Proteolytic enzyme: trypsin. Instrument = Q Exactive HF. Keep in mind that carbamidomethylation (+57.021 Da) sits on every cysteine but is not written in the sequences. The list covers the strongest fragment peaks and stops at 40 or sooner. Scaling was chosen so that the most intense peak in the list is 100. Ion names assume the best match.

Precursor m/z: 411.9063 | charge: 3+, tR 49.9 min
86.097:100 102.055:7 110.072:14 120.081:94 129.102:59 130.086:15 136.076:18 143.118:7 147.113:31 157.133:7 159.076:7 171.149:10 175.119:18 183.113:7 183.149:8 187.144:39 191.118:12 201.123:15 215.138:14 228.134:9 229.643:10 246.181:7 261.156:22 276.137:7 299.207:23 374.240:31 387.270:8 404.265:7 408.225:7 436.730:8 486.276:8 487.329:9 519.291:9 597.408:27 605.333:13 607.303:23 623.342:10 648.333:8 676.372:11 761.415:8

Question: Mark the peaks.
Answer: 86.097 (imm. L/I); 120.081 (imm. F); 129.102 (y1-H2O); 130.086 (y1-NH3); 147.113 (y1); 228.134 (int LN); 261.156 (y2); 276.137 (b2); 374.240 (y3); 486.276 (b4); 487.329 (y4)

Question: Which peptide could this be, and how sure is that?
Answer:
1. KM[+15.9949]PLNFILNK (0.99)

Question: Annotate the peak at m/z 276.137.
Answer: You are looking at b2 at m/z 276.137, which corresponds to the first 2 residues (KM), charge 1+.

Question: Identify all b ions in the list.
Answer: b2 and b4.

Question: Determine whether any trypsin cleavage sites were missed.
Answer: Cleavage did not occur after K1; the total is 1.

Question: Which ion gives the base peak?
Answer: m/z 86.097, ion imm. L/I, the immonium ion of leucine or isoleucine.